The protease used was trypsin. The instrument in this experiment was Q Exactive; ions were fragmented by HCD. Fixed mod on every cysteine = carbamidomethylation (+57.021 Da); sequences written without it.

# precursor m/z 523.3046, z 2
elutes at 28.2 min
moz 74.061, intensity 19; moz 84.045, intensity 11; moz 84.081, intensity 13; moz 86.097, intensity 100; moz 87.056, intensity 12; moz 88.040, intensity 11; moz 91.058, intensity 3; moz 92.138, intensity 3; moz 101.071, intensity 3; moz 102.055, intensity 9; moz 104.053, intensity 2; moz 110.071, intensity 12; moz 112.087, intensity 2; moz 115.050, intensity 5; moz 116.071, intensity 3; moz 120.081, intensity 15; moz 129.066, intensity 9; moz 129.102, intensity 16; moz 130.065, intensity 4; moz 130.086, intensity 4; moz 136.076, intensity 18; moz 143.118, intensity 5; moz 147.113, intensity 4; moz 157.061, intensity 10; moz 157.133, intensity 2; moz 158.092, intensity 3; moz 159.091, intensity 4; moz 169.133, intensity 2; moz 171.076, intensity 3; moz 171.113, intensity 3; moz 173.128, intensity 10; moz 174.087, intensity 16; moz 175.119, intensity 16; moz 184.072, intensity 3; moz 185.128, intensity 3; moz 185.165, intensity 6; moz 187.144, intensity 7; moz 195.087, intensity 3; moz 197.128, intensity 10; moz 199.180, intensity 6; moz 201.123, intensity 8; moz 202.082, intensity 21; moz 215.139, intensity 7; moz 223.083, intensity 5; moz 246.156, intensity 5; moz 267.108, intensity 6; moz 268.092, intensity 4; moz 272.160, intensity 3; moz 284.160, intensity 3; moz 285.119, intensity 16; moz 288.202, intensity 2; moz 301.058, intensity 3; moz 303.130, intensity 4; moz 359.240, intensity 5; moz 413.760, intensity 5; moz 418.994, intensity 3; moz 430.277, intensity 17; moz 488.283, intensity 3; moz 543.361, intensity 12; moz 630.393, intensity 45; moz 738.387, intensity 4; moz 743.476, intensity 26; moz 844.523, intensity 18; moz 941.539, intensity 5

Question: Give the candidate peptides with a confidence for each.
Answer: NSTLSLALAR [secure, 99%]

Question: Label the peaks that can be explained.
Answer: 74.061 -> imm(T) | 86.097 -> imm(L/I) | 87.056 -> a1 | 112.087 -> imm(R-NH3) | 157.133 -> int(LA-CO) | 158.092 -> y1-NH3 | 173.128 -> int(LS-CO) | 174.087 -> a2 | 175.119 -> y1 | 184.072 -> b2-H2O | 185.128 -> int(LA) | 187.144 -> int(TL-CO) | 197.128 -> int(TL-H2O) | 201.123 -> int(LS) | 202.082 -> b2 | 215.139 -> int(TL) | 246.156 -> y2 | 272.160 -> int(SLA) | 285.119 -> b3-H2O | 303.130 -> b3 | 359.240 -> y3 | 413.760 -> y8-H2O²⁺ | 430.277 -> y4 | 543.361 -> y5 | 630.393 -> y6 | 743.476 -> y7 | 844.523 -> y8

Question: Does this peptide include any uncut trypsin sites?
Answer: The peptide contains none.

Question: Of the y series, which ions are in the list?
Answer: y1, y2, y3, y4, y5, y6, y7 and y8.

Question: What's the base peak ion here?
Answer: The signal at m/z 86.097 corresponds to imm(L/I), namely the immonium ion of leucine or isoleucine.